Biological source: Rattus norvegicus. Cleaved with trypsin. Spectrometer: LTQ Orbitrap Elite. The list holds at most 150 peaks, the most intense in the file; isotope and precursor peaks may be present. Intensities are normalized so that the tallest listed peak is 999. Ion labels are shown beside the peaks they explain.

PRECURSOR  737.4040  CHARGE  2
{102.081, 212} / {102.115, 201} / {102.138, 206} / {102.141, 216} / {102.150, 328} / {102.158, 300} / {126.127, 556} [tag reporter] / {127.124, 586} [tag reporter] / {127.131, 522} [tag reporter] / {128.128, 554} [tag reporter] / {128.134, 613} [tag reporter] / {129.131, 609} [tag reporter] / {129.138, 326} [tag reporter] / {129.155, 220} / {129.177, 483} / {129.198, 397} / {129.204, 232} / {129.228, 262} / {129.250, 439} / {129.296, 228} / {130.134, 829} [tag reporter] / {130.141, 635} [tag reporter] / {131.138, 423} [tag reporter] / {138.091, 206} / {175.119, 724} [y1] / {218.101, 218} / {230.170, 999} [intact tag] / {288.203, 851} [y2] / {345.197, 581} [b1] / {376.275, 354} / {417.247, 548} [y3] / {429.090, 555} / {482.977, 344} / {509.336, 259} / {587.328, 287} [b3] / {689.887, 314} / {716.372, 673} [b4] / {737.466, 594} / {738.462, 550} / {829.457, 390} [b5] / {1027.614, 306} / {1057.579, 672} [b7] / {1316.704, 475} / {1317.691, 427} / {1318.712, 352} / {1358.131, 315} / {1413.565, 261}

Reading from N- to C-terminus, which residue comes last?
Arginine, R.

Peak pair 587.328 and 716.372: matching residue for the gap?
Between the peaks lies a gap of 129.044, matching glutamate (E), for which the residue mass is 129.043.

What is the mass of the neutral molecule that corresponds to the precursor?
1472.793 Da, calculated as (m/z − 1.00728) × 2.

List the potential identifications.
(tmt)-DIEEIIDELR
Confidence: 99%

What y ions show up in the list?
y1, y2 and y3.

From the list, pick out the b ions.
b1, b3, b4, b5 and b7.

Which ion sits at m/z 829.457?
m/z 829.457, ion b5, the first 5 residues (DIEEI), charge 1+.